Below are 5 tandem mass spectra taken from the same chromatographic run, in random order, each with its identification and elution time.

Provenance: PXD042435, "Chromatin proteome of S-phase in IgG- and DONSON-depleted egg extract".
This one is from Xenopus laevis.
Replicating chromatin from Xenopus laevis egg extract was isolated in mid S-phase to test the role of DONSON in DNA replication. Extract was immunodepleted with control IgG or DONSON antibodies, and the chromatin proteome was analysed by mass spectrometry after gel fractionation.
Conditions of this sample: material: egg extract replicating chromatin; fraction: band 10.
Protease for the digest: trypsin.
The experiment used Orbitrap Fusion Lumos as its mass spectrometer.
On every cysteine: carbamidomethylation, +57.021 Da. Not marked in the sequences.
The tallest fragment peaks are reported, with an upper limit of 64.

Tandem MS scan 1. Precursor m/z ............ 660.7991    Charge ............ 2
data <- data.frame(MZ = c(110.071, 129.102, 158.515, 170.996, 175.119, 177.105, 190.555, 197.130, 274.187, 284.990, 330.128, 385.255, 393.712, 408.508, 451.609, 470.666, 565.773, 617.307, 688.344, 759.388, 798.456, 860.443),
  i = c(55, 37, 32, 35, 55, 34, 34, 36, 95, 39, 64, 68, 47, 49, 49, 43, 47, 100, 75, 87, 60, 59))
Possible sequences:
1. VDDMTAAPMDVR (near certain, 99%)
Assignments: 175.12 (y(1)), 274.19 (y(2)), 330.13 (b(3)), 617.31 (y(5)), 688.34 (y(6)), 759.39 (y(7)), 860.44 (y(8))
Retention time: 19.5 min

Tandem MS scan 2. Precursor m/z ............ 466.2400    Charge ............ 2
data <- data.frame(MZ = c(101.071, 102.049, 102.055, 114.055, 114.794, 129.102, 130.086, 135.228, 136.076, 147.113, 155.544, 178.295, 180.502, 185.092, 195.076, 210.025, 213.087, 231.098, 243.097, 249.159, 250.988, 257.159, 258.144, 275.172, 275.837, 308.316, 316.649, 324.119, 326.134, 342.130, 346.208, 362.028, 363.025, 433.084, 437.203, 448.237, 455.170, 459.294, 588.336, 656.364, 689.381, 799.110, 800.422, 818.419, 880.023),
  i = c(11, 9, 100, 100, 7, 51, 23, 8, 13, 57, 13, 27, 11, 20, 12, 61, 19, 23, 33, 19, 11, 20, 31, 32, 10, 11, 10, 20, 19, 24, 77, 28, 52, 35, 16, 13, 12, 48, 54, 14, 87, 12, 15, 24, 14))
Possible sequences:
1. (ac)-AETELAQK (near certain, 99%)
Assignments: 101.07 (Imm-Q), 102.06 (Imm-E), 114.06 (b(1)), 129.10 (y(1)-H2O), 130.09 (y(1)-NH3), 147.11 (y(1)), 213.09 (ET-H2O internal), 231.10 (ET internal), 243.10 (b(2)), 257.16 (y(2)-H2O), 258.14 (y(2)-NH3), 275.17 (y(2)), 326.13 (b(3)-H2O), 346.21 (y(3)), 459.29 (y(4)), 588.34 (y(5)), 689.38 (y(6)), 800.42 (y(7)-H2O), 818.42 (y(7))
Retention time: 16.4 min

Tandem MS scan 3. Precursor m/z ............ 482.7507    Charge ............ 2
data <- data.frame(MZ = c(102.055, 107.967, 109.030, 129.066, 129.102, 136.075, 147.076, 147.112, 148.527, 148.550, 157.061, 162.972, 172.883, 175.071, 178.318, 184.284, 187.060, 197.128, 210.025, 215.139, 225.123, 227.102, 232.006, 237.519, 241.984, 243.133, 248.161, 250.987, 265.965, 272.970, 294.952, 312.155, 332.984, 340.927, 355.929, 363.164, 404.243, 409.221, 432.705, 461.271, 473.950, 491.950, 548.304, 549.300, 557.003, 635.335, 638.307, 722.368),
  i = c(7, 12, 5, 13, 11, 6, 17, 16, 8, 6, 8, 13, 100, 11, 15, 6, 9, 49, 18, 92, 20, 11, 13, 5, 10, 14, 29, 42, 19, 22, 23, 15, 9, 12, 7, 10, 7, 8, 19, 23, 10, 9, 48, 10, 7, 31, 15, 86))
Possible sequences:
1. ELSSSGGVTK (near certain, 99%)
Assignments: 102.06 (a(1)), 129.10 (y(1)-H2O), 147.08 (SS-CO internal), 147.11 (y(1)), 157.06 (SS-H2O internal), 175.07 (SS internal), 215.14 (a(2)), 225.12 (b(2)-H2O), 243.13 (b(2)), 248.16 (y(2)), 312.16 (b(3)-H2O), 404.24 (y(4)), 409.22 (y(9)-H2O²⁺), 461.27 (y(5)), 548.30 (y(6)), 635.34 (y(7)), 722.37 (y(8))
Retention time: 12.8 min

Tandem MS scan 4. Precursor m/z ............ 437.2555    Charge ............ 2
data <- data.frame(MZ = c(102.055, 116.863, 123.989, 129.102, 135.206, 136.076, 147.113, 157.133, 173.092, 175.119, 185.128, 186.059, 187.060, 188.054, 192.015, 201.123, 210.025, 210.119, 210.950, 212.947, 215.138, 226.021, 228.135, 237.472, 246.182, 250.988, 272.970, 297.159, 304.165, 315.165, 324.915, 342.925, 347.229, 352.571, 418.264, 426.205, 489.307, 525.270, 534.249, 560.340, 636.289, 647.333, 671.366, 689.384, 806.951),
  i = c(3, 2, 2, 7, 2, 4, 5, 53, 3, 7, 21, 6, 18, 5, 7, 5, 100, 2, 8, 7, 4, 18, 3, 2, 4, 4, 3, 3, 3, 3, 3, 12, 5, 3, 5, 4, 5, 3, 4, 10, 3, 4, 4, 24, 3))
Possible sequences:
1. ALEAAATVK (near certain, 99%)
Assignments: 102.06 (Imm-E), 129.10 (y(1)-H2O), 147.11 (y(1)), 157.13 (a(2)), 185.13 (b(2)), 201.12 (y(4)-NH3²⁺), 246.18 (y(2)), 315.17 (AAAT internal), 347.23 (y(3)), 418.26 (y(4)), 489.31 (y(5)), 560.34 (y(6)), 671.37 (y(7)-H2O), 689.38 (y(7))
Retention time: 14.9 min

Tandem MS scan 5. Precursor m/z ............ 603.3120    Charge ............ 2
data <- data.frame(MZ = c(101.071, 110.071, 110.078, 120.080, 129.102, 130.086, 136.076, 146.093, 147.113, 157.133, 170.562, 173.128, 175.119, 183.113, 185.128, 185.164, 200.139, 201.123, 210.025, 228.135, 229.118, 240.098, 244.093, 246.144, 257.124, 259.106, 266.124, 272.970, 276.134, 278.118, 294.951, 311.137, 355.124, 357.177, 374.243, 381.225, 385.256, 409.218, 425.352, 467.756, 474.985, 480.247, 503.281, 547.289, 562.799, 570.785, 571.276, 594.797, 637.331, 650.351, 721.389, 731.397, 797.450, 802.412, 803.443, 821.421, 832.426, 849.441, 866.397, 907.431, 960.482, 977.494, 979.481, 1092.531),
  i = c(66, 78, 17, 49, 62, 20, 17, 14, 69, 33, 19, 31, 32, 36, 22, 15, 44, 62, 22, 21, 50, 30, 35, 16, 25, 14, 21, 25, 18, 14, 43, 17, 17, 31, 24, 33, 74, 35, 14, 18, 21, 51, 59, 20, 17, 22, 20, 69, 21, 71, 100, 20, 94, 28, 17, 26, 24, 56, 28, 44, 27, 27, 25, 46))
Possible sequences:
1. LDQQAFENIK (near certain, 99%)
Assignments: 101.07 (Imm-Q), 120.08 (Imm-F), 129.10 (y(1)-H2O), 130.09 (y(1)-NH3), 147.11 (y(1)), 201.12 (a(2)), 229.12 (b(2)), 357.18 (b(3)), 374.24 (y(3)), 480.25 (y(8)-H2O²⁺), 503.28 (y(4)), 594.80 (prec-NH3²⁺), 650.35 (y(5)), 721.39 (y(6)), 832.43 (y(7)-NH3), 849.44 (y(7)), 960.48 (y(8)-NH3), 977.49 (y(8)), 1092.53 (y(9))
Retention time: 19.0 min